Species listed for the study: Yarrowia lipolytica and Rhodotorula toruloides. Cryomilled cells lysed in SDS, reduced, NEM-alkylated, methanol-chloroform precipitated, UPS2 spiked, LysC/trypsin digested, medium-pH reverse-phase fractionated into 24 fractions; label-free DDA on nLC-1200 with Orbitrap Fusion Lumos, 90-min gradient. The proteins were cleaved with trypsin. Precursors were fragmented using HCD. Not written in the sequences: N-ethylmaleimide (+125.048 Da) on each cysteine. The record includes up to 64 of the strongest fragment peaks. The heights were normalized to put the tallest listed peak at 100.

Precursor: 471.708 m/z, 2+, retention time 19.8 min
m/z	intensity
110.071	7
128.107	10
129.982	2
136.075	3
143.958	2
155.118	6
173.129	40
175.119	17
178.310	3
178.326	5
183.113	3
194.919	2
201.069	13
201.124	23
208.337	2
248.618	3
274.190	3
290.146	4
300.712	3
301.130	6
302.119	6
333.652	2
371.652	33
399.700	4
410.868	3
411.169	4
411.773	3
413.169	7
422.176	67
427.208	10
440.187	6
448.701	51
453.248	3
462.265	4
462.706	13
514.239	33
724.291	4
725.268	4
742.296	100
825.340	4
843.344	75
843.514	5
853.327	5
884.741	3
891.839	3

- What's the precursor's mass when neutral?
  First m/z − 1.00728, then × 2: 941.401 Da.

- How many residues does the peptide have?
  Its length is 7 residues.

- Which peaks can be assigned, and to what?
  175.119 -> y1 +R | 290.146 -> y2 +D | 427.208 -> y3 +H | 514.239 -> y4 +S | 742.296 -> y5 +C | 371.652 -> y5++ | 843.344 -> y6 +T | 422.176 -> y6++ | 201.124 -> b2 +VT | 248.618 -> y4-H2O++ | 724.291 -> y5-H2O | 725.268 -> y5-NH3 | 825.340 -> y6-H2O | 413.169 -> y6-H2O++ | 183.113 -> b2-H2O | 411.169 -> b3-H2O | 173.129 -> a2 | 462.706 -> parent-H2O++ | 110.071 -> imm(H)

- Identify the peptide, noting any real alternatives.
  VTCSHDR
Estimated probability: 99%

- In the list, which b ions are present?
  b2.

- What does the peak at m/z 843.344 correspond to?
  Assignment for m/z 843.344: y6, i.e. the last 6 residues (TCSHDR), charge 1+.

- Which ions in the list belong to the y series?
  y1, y2, y3, y4, y5 and y6.

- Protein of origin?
  Arp2/3 complex 41 kDa subunit (FGENESH: predicted gene_9.116, A0A0K3CGT4, Rhodotorula toruloides), residues 69 to 75 (other genes whose proteins hold it: 3).